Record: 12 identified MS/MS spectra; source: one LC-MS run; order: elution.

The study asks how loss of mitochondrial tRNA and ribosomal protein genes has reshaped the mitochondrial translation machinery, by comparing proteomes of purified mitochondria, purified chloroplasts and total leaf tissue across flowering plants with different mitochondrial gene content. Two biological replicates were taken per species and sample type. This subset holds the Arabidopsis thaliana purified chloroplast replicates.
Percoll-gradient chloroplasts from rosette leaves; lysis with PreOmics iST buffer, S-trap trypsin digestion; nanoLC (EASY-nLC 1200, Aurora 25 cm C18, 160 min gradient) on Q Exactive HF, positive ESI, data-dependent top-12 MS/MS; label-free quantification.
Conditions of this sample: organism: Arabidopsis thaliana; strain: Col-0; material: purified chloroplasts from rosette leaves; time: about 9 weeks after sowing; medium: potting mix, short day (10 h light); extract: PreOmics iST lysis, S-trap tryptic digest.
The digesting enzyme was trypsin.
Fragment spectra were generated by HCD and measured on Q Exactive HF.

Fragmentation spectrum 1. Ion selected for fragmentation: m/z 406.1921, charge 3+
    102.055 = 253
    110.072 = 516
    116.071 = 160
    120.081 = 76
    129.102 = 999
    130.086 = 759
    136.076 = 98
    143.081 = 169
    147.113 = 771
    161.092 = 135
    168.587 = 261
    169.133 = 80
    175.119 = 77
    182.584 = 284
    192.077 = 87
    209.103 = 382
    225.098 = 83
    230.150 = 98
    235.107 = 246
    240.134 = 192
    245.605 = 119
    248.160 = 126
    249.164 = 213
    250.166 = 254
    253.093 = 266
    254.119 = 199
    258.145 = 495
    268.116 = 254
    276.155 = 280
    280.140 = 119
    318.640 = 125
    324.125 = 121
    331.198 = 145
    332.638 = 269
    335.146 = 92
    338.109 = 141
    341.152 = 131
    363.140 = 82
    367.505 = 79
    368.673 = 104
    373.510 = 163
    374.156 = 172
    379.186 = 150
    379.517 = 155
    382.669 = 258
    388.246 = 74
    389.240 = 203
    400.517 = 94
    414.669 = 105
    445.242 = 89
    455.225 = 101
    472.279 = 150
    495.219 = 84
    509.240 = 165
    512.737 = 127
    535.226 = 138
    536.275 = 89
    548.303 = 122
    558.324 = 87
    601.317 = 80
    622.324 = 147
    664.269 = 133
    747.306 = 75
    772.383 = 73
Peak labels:
* 147.113 = y1
* 276.155 = y2
* 389.240 = y3
* 536.275 = y4
* 341.152 = b6++
* 414.669 = b7++
* 129.102 = y1-H2O
* 130.086 = y1-NH3
* 258.145 = y2-H2O
* 472.279 = y4-CH4SO
* 601.317 = y5-CH4SO
* 772.383 = y7-CH4SO
* 182.584 = b3-NH3++
* 535.226 = b5-NH3
* 268.116 = b5-NH3++
* 664.269 = b6-NH3
* 332.638 = b6-NH3++
* 400.517 = parent-NH3+++
* 102.055 = Imm-E
* 110.072 = Imm-H
Assignment: KDHGNEM(ox)IEK
Assignment confidence: 0.90
Also possible: nothing close
Intensity explained: 49% | Neutral mass: 1215.554 Da

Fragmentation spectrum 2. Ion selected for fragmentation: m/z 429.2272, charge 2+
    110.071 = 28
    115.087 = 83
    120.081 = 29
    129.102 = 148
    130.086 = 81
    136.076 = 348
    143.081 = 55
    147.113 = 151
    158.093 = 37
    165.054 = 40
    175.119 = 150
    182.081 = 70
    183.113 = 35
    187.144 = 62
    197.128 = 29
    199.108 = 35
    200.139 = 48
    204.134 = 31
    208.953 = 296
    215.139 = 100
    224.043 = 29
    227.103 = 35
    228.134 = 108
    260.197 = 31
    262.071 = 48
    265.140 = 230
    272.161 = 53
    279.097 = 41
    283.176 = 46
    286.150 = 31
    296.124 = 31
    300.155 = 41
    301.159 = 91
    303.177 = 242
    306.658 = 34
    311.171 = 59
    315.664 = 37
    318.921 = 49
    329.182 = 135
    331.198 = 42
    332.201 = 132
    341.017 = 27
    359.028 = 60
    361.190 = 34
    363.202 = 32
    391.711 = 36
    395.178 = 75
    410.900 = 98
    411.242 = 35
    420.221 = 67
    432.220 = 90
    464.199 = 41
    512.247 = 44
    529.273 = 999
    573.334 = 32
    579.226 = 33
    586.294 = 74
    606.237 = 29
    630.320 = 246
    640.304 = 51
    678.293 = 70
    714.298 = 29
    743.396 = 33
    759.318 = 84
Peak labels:
* 175.119 = y1
* 303.177 = y2
* 432.220 = y3
* 529.273 = y4
* 265.140 = y4++
* 630.320 = y5
* 315.664 = y5++
* 228.134 = b3
* 329.182 = b4
* 158.093 = y1-NH3
* 286.150 = y2-NH3
* 512.247 = y4-NH3
* 306.658 = y5-H2O++
* 363.202 = y6-H2O++
* 391.711 = y7-H2O++
* 311.171 = b4-H2O
* 200.139 = a3
* 420.221 = parent-H2O++
* 187.144 = int. LT-CO
* 197.128 = int. LT-H2O
* 199.108 = int. TP
* 215.139 = int. LT
* 227.103 = int. PE
* 272.161 = int. GLT
Assignment: GGLTPEQR
Assignment confidence: 0.99
Also possible: nothing close
Intensity explained: 51% | Neutral mass: 856.440 Da

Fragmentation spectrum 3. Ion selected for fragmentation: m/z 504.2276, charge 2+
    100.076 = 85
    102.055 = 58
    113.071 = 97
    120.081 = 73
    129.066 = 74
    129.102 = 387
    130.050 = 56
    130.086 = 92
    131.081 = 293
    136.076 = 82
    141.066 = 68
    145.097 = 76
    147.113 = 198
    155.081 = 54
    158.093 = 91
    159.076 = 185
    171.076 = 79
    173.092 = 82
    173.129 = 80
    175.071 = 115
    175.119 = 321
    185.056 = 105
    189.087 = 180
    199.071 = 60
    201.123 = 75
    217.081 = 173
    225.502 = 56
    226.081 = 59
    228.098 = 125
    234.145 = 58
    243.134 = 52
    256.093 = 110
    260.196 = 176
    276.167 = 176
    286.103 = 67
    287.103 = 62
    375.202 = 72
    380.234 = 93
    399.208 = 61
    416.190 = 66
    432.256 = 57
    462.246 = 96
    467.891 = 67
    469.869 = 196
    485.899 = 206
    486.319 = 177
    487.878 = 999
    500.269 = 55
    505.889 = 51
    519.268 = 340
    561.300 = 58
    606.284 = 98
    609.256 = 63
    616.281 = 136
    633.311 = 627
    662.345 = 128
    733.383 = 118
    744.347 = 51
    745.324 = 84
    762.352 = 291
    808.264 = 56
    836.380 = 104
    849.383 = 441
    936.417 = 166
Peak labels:
* 175.119 = y1
* 276.167 = y2
* 462.246 = y3
* 519.268 = y4
* 633.311 = y5
* 762.352 = y6
* 849.383 = y7
* 936.417 = y8
* 159.076 = b2
* 158.093 = y1-NH3
* 616.281 = y5-NH3
* 744.347 = y6-H2O
* 745.324 = y6-NH3
* 416.190 = y7-H2O++
* 141.066 = b2-H2O
* 228.098 = b3-H2O
* 131.081 = a2
* 102.055 = Imm-E
Assignment: ASSENGWTR
Assignment confidence: 0.90
Also possible: nothing close
Intensity explained: 40% | Neutral mass: 1006.441 Da

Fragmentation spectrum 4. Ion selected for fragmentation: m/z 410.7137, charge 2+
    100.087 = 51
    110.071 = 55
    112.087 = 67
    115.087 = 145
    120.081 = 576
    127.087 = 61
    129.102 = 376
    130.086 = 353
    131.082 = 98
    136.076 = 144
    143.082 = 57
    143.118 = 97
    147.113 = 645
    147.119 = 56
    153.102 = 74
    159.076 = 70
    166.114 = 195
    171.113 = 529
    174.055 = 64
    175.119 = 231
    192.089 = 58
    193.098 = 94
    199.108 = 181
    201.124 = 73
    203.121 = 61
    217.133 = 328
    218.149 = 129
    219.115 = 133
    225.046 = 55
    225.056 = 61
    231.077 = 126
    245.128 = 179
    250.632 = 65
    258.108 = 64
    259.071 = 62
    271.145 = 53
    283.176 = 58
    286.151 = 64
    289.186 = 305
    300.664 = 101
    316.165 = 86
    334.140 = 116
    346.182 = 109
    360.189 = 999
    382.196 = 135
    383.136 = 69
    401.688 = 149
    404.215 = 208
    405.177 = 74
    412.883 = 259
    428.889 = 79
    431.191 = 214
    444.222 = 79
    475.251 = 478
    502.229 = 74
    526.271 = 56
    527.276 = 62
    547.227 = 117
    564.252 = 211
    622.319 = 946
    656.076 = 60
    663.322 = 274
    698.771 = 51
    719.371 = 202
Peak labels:
* 147.113 = y1
* 218.149 = y2
* 289.186 = y3
* 404.215 = y4
* 475.251 = y5
* 622.319 = y6
* 719.371 = y7
* 360.189 = y7++
* 199.108 = b2
* 129.102 = y1-H2O
* 130.086 = y1-NH3
* 201.124 = y2-NH3
* 171.113 = a2
* 115.087 = int. AA-CO
* 143.082 = int. AA
* 217.133 = int. PF-CO
* 219.115 = int. FA
* 245.128 = int. PF
* 258.108 = int. ADA
* 316.165 = int. PFA
* 334.140 = int. FAD
* 405.177 = int. FADA
* 431.191 = int. PFAD
* 502.229 = int. PFADA
* 120.081 = Imm-F
Assignment: TPFADAAK
Assignment confidence: 0.99
Also possible: nothing close
Intensity explained: 66% | Neutral mass: 819.413 Da

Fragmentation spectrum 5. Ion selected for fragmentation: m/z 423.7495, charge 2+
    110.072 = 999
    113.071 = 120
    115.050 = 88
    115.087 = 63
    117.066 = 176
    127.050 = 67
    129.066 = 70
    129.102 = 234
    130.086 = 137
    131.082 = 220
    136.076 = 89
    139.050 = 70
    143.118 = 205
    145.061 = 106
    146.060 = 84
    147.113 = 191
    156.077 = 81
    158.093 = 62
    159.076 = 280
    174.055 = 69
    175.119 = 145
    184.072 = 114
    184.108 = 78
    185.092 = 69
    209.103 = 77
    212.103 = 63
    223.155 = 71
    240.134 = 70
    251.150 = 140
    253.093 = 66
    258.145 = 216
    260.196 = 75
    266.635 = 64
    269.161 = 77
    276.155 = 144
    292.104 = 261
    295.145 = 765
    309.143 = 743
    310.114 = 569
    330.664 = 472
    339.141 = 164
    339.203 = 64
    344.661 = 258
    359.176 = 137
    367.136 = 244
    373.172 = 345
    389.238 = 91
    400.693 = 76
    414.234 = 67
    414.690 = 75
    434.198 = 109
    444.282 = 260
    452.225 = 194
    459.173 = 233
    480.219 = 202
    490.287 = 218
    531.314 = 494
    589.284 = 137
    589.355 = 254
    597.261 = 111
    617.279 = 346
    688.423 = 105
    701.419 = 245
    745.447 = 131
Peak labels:
* 147.113 = y1
* 276.155 = y2
* 389.238 = y3
* 490.287 = y4
* 589.355 = y5
* 688.423 = y6
* 745.447 = y7
* 159.076 = b2
* 258.145 = b3
* 129.102 = y1-H2O
* 130.086 = y1-NH3
* 240.134 = b3-H2O
* 339.203 = b4-H2O
* 131.082 = a2
Assignment: TGVVTIEK
Assignment confidence: 0.99
Also possible: nothing close
Intensity explained: 19% | Neutral mass: 845.484 Da

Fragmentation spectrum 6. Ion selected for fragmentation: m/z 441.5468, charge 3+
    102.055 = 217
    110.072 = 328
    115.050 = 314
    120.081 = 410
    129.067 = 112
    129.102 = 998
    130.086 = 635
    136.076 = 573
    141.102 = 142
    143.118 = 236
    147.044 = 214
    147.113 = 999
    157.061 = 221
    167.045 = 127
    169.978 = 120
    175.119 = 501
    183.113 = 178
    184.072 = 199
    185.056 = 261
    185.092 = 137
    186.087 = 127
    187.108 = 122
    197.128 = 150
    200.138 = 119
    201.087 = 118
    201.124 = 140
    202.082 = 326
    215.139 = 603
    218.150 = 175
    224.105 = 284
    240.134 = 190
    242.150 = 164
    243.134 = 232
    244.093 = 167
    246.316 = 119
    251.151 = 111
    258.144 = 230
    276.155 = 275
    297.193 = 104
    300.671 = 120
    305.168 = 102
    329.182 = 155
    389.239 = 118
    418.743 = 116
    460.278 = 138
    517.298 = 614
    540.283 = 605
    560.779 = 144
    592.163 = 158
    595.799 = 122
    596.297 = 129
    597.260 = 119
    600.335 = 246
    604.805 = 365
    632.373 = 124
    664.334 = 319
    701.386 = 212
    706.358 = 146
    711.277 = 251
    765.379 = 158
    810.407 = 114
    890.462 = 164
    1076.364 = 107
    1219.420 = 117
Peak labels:
* 147.113 = y1
* 276.155 = y2
* 389.239 = y3
* 460.278 = y4
* 517.298 = y5
* 664.334 = y6
* 765.379 = y7
* 202.082 = b2
* 129.102 = y1-H2O
* 130.086 = y1-NH3
* 258.144 = y2-H2O
* 600.335 = y6-CH4SO
* 701.386 = y7-CH4SO
* 184.072 = b2-H2O
* 185.056 = b2-NH3
* 242.150 = int. GAI
* 244.093 = int. GGE
* 102.055 = Imm-E
Assignment: SNGGELTM(ox)GAIEK
Assignment confidence: 0.99
Also possible: nothing close
Intensity explained: 40% | Neutral mass: 1321.619 Da

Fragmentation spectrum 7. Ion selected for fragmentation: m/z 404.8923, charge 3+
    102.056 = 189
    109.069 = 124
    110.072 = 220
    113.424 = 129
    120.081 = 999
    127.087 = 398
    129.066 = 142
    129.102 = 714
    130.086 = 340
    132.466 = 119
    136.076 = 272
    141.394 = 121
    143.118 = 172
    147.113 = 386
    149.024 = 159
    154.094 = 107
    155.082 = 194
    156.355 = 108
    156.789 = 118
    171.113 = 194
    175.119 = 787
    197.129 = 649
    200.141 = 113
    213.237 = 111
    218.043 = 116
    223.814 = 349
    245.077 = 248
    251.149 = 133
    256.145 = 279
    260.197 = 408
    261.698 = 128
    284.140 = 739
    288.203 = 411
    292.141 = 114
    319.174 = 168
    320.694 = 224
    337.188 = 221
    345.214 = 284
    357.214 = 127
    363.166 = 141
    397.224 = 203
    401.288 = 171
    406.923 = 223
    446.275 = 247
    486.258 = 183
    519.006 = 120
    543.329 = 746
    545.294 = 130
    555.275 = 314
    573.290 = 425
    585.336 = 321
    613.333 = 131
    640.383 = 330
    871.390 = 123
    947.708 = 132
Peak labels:
* 147.113 = y1
* 260.197 = y2
* 446.275 = y3
* 543.329 = y4
* 640.383 = y5
* 320.694 = y5++
* 357.214 = b3
* 486.258 = b4
* 573.290 = b5
* 129.102 = y1-H2O
* 130.086 = y1-NH3
* 555.275 = b5-H2O
* 545.294 = a5
* 397.224 = int. PWL
* 102.056 = Imm-E
Assignment: KVEESPPWLK
Assignment confidence: 0.99
Also possible: nothing close
Intensity explained: 34% | Protein match: Protein CHAPERONE-LIKE PROTEIN OF POR1, chloroplastic (CPP1, Q9FN50) | Position in protein: 134-143 | Neutral mass: 1211.655 Da

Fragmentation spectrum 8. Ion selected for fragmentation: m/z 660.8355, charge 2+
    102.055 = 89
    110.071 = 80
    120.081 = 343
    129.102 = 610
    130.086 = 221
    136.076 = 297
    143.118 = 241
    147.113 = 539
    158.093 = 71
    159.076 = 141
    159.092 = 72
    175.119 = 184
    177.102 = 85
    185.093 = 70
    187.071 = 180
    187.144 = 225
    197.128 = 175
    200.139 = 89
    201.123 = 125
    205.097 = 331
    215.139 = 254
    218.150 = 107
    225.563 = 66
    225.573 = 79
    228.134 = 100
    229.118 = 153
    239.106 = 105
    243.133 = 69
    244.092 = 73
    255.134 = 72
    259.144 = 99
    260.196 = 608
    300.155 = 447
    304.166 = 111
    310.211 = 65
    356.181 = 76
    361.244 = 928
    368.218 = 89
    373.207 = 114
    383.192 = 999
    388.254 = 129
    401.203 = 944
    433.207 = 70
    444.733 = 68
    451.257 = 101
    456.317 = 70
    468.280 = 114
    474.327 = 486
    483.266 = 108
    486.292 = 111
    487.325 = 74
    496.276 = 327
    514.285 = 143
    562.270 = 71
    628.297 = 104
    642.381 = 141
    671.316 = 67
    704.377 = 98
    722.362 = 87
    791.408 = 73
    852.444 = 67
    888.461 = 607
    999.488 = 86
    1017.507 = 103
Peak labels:
* 147.113 = y1
* 218.150 = y2
* 388.254 = y4
* 487.325 = y5
* 704.377 = y7
* 791.408 = y8
* 888.461 = y9
* 444.733 = y9++
* 1017.507 = y10
* 205.097 = b2
* 304.166 = b3
* 433.207 = b4
* 129.102 = y1-H2O
* 130.086 = y1-NH3
* 200.139 = y2-H2O
* 201.123 = y2-NH3
* 999.488 = y10-H2O
* 177.102 = a2
* 383.192 = int. GVEP
* 102.055 = Imm-E
* 120.081 = Imm-F
Assignment: FGVEPSGC(cam)VGLAK
Assignment confidence: 0.99
Also possible: nothing close
Intensity explained: 38% | Protein match: Pyridoxal phosphate homeostasis protein (At1g11930, Q944L8) | Position in protein: 157-169 | Neutral mass: 1319.656 Da

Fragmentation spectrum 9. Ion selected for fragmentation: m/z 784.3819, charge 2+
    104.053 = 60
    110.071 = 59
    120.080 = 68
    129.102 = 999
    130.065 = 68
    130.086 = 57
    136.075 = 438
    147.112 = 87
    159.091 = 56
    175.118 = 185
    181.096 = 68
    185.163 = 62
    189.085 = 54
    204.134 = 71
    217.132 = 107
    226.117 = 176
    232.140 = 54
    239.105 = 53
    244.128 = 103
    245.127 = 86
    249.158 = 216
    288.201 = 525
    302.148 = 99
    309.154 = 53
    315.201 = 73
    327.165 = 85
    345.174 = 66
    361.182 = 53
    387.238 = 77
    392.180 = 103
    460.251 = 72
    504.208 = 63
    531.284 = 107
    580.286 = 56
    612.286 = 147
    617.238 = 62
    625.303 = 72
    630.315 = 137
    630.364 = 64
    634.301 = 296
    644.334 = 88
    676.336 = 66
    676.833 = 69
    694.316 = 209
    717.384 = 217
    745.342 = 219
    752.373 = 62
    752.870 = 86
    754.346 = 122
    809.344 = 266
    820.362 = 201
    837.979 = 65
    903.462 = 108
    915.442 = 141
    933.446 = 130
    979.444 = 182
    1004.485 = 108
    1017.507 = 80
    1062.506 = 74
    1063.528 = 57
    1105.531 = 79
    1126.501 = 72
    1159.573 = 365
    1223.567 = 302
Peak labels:
* 147.112 = y1
* 204.134 = y2
* 634.301 = y6
* 820.362 = y8
* 933.446 = y9
* 1004.485 = y10
* 1105.531 = y11
* 392.180 = b3
* 129.102 = y1-H2O
* 130.086 = y1-NH3
* 915.442 = y9-H2O
* 249.158 = a2
* 226.117 = int. ATA-H2O
* 244.128 = int. ATA
* 104.053 = Imm-M
* 136.075 = Imm-Y
Assignment: IYDATAIGEPMAMGK
Assignment confidence: 0.99
Also possible: nothing close
Intensity explained: 37% | Neutral mass: 1566.749 Da

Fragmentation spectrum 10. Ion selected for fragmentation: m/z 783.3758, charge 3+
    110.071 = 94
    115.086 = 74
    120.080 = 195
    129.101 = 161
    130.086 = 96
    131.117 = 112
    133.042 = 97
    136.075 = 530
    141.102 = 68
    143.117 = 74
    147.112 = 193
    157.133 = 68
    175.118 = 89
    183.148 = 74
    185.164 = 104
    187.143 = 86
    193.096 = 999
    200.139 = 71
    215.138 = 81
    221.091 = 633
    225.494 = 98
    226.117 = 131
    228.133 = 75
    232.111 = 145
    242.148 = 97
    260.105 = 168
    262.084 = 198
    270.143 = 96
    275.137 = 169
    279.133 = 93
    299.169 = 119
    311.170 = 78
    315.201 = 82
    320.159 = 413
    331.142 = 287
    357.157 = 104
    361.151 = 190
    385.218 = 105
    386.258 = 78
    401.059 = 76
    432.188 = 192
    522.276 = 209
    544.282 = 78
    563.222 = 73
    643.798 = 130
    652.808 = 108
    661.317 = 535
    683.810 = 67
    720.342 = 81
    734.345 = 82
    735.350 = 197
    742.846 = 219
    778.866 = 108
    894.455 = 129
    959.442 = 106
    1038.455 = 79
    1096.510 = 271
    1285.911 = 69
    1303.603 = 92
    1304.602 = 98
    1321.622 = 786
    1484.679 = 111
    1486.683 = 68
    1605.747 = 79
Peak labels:
* 147.112 = y1
* 385.218 = y3
* 522.276 = y4
* 894.455 = y7
* 1096.510 = y9
* 1321.622 = y11
* 661.317 = y11++
* 1484.679 = y12
* 742.846 = y12++
* 221.091 = b2
* 320.159 = b3
* 129.101 = y1-H2O
* 130.086 = y1-NH3
* 1303.603 = y11-H2O
* 1304.602 = y11-NH3
* 652.808 = y11-NH3++
* 193.096 = a2
* 187.143 = int. LT-CO
* 215.138 = int. LT
* 226.117 = int. PQ
* 232.111 = int. C(cam)V-CO
* 260.105 = int. C(cam)V
* 262.084 = int. TC(cam)
* 331.142 = int. C(cam)VA
* 361.151 = int. TC(cam)V
* 432.188 = int. TC(cam)VA
* 110.071 = Imm-H
* 133.042 = Imm-C(cam)
* 136.075 = Imm-Y
Assignment: GYVLTC(cam)VAYPQSDC(cam)VIHTHK
Assignment confidence: 0.90
Also possible: nothing close
Intensity explained: 69% | Protein match: Ferredoxin-3, chloroplastic (FD3, Q9ZQG8) | Position in protein: 131-150 | Neutral mass: 2347.106 Da

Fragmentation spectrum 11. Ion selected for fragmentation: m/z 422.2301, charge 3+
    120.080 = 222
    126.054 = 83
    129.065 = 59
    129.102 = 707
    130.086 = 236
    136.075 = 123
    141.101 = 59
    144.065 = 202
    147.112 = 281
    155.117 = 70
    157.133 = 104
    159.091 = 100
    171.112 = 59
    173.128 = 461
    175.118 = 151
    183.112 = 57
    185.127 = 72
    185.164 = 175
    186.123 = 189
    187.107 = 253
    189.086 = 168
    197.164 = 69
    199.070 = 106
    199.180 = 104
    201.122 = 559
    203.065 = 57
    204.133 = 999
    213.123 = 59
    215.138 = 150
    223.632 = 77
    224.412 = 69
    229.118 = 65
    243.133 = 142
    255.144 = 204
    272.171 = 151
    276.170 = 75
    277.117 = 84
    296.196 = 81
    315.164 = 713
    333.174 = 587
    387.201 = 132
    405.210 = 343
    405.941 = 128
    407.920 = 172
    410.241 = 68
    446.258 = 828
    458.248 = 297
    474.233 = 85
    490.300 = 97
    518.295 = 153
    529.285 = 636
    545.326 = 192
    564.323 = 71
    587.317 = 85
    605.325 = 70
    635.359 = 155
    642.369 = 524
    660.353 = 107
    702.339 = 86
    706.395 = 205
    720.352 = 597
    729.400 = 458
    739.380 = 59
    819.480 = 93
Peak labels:
* 147.112 = y1
* 204.133 = y2
* 333.174 = y3
* 446.258 = y4
* 223.632 = y4++
* 545.326 = y5
* 660.353 = y6
* 276.170 = b2
* 405.210 = b3
* 518.295 = b4
* 605.325 = b5
* 720.352 = b6
* 129.102 = y1-H2O
* 130.086 = y1-NH3
* 186.123 = y2-H2O
* 187.107 = y2-NH3
* 315.164 = y3-H2O
* 387.201 = b3-H2O
* 587.317 = b5-H2O
* 702.339 = b6-H2O
* 490.300 = a4
* 203.065 = int. SD
* 215.138 = int. EL-CO
* 243.133 = int. EL
* 277.117 = int. FE
* 120.080 = Imm-F
Assignment: KFELSDVIEGK
Assignment confidence: 0.99
Also possible: nothing close
Intensity explained: 54% | Neutral mass: 1263.668 Da
Further peaks fit a co-eluting peptide: LSIAWPR/2 at m/z 421.75, with y1 175.118, b2 201.122, y2 272.171, y3 458.248, y4 529.285, y5 642.369, y6 729.400

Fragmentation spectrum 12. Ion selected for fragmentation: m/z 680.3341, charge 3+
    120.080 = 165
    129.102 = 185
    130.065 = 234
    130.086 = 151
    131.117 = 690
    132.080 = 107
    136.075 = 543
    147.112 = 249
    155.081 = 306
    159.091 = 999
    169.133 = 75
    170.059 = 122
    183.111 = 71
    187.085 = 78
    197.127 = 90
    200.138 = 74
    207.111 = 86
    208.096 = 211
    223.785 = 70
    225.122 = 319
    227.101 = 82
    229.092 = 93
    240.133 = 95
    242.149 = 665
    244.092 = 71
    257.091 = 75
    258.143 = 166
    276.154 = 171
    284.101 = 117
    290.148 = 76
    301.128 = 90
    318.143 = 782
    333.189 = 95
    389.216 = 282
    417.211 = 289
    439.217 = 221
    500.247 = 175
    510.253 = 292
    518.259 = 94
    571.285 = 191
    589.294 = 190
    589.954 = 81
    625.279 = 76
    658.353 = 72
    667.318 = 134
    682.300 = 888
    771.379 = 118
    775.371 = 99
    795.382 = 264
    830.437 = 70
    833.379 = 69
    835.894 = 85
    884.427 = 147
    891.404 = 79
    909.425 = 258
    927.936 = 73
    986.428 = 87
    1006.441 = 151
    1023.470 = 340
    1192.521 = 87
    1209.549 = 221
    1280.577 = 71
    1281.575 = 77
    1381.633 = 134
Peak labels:
* 147.112 = y1
* 276.154 = y2
* 439.217 = y3
* 510.253 = y4
* 625.279 = y5
* 682.300 = y6
* 795.382 = y7
* 909.425 = y8
* 1023.470 = y9
* 1209.549 = y10
* 1280.577 = y11
* 1381.633 = y12
* 242.149 = b2
* 658.353 = b6
* 830.437 = b8
* 129.102 = y1-H2O
* 130.086 = y1-NH3
* 258.143 = y2-H2O
* 1006.441 = y9-NH3
* 1192.521 = y10-NH3
* 225.122 = b2-NH3
* 155.081 = int. PG
* 229.092 = int. NN
* 244.092 = int. GDA
* 301.128 = int. WN
* 318.143 = int. PGY
* 417.211 = int. PGYV
* 518.259 = int. PGYVT
* 589.294 = int. PGYVTA
* 136.075 = Imm-Y
* 159.091 = Imm-W
* 1281.575 = y11 iso1
Assignment: LQPGYVTAWNNLGDAYEK
Assignment confidence: 0.99
Also possible: nothing close
Intensity explained: 67% | Neutral mass: 2037.980 Da